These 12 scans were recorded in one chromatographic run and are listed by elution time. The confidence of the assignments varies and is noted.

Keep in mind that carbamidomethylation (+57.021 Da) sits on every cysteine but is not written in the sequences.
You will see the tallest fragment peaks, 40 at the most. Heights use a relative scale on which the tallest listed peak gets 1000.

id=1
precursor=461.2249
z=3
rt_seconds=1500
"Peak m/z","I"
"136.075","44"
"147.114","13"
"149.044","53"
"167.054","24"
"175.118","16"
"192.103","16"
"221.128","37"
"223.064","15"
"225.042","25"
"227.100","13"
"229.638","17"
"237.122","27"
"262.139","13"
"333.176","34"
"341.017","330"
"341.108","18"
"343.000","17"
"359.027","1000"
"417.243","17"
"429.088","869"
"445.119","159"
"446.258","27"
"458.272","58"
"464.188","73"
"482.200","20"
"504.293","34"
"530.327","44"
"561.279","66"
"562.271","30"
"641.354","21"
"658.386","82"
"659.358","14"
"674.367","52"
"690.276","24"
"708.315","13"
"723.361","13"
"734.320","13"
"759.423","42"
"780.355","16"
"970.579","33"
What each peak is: 147.114 y1 | 262.139 y2 | 333.176 y3 | 446.258 y4 | 561.279 y5 | 674.367 y6 | 482.200 b4 | 464.188 b4-H2O | 690.276 b6-H2O
Ranking: {"ETHNPELDLADK": "90%"}

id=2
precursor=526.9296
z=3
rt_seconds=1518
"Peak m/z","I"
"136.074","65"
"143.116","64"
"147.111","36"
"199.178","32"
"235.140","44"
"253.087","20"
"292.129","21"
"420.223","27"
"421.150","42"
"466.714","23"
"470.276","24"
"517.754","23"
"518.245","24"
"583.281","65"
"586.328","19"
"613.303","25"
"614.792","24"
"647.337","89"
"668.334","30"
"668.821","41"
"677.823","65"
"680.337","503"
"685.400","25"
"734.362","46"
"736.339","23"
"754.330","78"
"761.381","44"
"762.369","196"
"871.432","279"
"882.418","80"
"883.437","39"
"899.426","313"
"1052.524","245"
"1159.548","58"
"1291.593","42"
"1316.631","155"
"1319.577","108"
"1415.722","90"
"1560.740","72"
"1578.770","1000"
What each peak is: 147.111 y1 | 420.223 y3 | 583.281 y4 | 680.337 y5 | 466.714 y7(2+) | 1316.631 y10 | 647.337 b5 | 762.369 b6 | 899.426 b7 | 1159.548 b9 | 1319.577 b10 | 235.140 a2 | 871.432 a7 | 421.150 internal PYC | 136.074 imm Y
Ranking: {"YVIRDDHPYCIK": "99%"}

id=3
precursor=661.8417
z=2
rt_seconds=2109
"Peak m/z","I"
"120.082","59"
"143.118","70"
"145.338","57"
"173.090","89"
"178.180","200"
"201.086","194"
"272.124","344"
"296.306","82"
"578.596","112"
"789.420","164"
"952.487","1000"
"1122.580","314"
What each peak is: 789.420 y6 | 952.487 y7 | 1122.580 y9 | 201.086 b2 | 272.124 b3 | 173.090 a2
Ranking: {"AEAVYQQCILK": "90%"}

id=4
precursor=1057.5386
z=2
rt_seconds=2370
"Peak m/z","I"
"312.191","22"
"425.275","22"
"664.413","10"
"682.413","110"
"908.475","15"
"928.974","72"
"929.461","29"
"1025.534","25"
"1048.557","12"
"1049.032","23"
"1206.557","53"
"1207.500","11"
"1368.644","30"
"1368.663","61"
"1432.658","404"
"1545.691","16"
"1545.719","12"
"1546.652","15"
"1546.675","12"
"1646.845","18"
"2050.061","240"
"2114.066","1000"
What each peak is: 1206.557 y11 | 1432.658 y13 | 1545.719 y14 | 928.974 y17(2+) | 682.413 b6 | 1368.663 y13-CH4SO | 664.413 b6-H2O | 1025.534 precursor-CH4SO(2+) | 1049.032 precursor-NH3(2+) | 2114.066 precursor | 312.191 internal PLT | 425.275 internal PLTL
Ranking: {"KEPLTLPEPEGSVVTM[Oxidation]NEK": "60%"}

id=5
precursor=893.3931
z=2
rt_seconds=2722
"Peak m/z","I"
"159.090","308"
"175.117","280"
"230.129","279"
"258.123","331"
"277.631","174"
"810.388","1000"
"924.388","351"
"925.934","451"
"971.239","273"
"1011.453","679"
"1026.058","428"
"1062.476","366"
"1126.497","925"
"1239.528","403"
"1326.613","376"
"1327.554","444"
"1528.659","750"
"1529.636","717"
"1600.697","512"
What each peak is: 175.117 y1 | 810.388 y6 | 1011.453 y8 | 1126.497 y9 | 1326.613 y11 | 1528.659 y13 | 258.123 b2 | 230.129 a2 | 159.090 imm W
Ranking: {"WASDSLDSNPIM[Oxidation]YDR": "90%"}

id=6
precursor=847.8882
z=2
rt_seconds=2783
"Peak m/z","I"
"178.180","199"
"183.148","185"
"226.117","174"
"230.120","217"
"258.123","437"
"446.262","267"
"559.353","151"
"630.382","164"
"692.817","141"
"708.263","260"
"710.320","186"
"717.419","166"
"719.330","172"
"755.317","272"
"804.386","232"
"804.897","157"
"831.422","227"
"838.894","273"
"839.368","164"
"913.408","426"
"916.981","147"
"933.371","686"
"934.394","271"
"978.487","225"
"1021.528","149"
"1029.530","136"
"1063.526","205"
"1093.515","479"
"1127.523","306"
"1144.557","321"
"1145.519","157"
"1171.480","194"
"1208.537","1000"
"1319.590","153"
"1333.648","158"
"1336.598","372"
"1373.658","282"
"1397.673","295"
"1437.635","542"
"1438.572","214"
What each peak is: 446.262 y4 | 559.353 y5 | 630.382 y6 | 717.419 y7 | 978.487 y9 | 1093.515 y10 | 1208.537 y11 | 1336.598 y12 | 1437.635 y13 | 719.330 y13(2+) | 258.123 b2 | 1319.590 y12-NH3 | 1373.658 y13-CH4SO | 710.320 y13-H2O(2+) | 838.894 precursor-H2O(2+) | 839.368 precursor-NH3(2+)
Ranking: {"AWTQDDM[Oxidation]NSALDALK": "99%"}

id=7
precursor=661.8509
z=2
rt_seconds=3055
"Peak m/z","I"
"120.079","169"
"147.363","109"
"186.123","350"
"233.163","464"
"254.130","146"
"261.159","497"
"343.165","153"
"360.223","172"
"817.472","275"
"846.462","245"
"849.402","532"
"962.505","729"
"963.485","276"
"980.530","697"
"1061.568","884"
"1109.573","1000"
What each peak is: 817.472 y7 | 980.530 y8 | 1109.573 y9 | 343.165 b3 | 849.402 b7 | 962.505 y8-H2O | 186.123 a2
Ranking: {"NVEYETLVSIR": "90%"}

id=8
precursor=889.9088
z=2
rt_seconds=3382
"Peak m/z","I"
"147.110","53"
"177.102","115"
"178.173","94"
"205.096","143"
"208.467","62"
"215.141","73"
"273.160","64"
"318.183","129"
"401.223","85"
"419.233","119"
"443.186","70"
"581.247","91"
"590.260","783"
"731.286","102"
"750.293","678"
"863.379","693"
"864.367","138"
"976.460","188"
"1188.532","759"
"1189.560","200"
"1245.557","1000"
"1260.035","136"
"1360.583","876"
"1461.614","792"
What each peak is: 147.110 y1 | 590.260 y5 | 750.293 y6 | 863.379 y7 | 976.460 y8 | 1188.532 y10 | 1245.557 y11 | 1360.583 y12 | 1461.614 y13 | 205.096 b2 | 318.183 b3 | 419.233 b4 | 1189.560 b11 | 401.223 b4-H2O | 177.102 a2
Ranking: {"GFITDGPDILCPDCAK": "99%"}

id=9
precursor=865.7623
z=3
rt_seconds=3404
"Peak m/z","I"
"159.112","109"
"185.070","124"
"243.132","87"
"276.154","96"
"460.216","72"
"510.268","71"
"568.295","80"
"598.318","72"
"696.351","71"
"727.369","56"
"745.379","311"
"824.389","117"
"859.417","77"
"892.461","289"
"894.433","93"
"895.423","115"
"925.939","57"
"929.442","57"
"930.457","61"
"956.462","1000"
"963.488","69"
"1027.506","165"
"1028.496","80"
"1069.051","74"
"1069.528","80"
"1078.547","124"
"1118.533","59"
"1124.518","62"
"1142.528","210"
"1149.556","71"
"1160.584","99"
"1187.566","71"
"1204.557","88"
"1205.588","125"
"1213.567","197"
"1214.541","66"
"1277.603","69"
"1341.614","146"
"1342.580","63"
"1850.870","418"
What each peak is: 568.295 y4 | 696.351 y5 | 859.417 y6 | 956.462 y7 | 1142.528 y9 | 1213.567 y10 | 1341.614 y11 | 1850.870 y16 | 925.939 y16(2+) | 243.132 b2 | 598.318 b5 | 745.379 b6 | 1027.506 b9 | 892.461 y7-CH4SO | 1118.533 y19-H2O(2+) | 727.369 b6-H2O | 1124.518 b10-NH3 | 460.216 internal APYQ | 510.268 internal PQGNI
Ranking: {"LEVQQFPQGNIQADAPYQFM[Oxidation]VR": "99%"}

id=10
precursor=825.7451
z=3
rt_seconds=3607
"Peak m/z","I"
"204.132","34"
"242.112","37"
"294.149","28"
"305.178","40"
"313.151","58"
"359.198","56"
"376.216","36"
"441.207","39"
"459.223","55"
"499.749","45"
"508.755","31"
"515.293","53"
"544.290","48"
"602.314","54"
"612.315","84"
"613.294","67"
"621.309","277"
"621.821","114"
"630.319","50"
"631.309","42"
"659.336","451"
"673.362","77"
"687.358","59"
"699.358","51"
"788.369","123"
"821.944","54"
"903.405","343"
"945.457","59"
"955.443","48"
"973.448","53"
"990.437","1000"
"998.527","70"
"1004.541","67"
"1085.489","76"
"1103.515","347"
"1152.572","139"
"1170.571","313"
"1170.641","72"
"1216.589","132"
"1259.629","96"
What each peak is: 204.132 y2 | 305.178 y3 | 376.216 y4 | 659.336 y7 | 788.369 y8 | 903.405 y9 | 990.437 y10 | 1103.515 y11 | 1216.589 y12 | 459.223 b6 | 631.309 b8 | 945.457 b11 | 1259.629 b15 | 359.198 y4-NH3 | 1085.489 y11-H2O | 242.112 b3-H2O | 313.151 b4-H2O | 441.207 b6-H2O | 613.294 b8-H2O | 1170.571 b14-H2O
Ranking: {"ATSAGATALNSAATALLSDEPGEATGK": "90%"}

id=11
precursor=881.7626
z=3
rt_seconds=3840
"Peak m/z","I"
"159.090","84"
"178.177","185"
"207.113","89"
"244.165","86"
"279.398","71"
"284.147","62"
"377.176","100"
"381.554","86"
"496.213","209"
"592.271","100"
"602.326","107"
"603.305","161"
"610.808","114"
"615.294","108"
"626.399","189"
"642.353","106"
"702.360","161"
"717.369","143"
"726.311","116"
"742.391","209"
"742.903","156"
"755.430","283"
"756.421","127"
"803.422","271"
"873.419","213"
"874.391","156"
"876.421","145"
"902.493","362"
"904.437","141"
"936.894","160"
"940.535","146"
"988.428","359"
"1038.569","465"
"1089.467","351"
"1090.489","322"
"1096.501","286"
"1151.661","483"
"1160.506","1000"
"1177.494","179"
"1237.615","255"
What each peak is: 496.213 y4 | 726.311 y6 | 988.428 y8 | 1089.467 y9 | 1160.506 y10 | 626.399 b6 | 755.430 b7 | 1038.569 b10 | 1151.661 b11 | 742.391 b14(2+) | 1096.501 y10-CH4SO
Ranking: {"IKVDGLEPSVIM[Oxidation]NAATDFMVDM[Oxidation]SK": "85%"}

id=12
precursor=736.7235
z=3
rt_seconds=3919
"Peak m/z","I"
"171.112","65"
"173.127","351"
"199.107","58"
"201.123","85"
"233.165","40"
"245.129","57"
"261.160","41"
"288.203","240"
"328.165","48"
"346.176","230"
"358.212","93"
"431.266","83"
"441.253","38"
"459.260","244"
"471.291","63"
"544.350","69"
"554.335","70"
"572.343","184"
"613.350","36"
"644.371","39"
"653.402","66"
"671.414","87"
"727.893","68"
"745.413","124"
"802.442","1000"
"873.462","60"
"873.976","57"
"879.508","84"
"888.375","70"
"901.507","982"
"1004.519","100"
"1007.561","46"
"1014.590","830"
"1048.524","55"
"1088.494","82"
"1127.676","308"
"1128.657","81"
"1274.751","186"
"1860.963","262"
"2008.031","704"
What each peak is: 879.508 y7 | 1007.561 y8 | 873.462 y14(2+) | 1860.963 y15 | 2008.031 y16 | 1004.519 y16(2+) | 201.123 b2 | 1088.494 b9 | 173.127 a2
Ranking: {"SLFDDRPQEIQELTYIIK": "90%"}
Further peaks fit a co-eluting peptide: TPFLLVGTQIDLR, 2+, precursor 736.93. Ions: 199.107 b2 | 288.203 y2 | 346.176 b3 | 459.260 b4 | 572.343 b5 | 644.371 y5 | 671.414 b6 | 745.413 y6 | 802.442 y7 | 901.507 y8 | 1014.590 y9 | 1127.676 y10

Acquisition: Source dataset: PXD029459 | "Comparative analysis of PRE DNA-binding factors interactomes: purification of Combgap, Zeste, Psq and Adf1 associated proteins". Material from Drosophila melanogaster was analysed. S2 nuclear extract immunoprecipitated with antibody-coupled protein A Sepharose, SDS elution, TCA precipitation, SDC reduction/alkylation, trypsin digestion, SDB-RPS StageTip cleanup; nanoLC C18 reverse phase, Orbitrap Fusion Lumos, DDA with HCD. Recorded for this sample: strain: S2 cells; material: nuclear extract; extract: immunoprecipitation eluate. The peptides result from digestion with trypsin. Recorded on Orbitrap Fusion Lumos.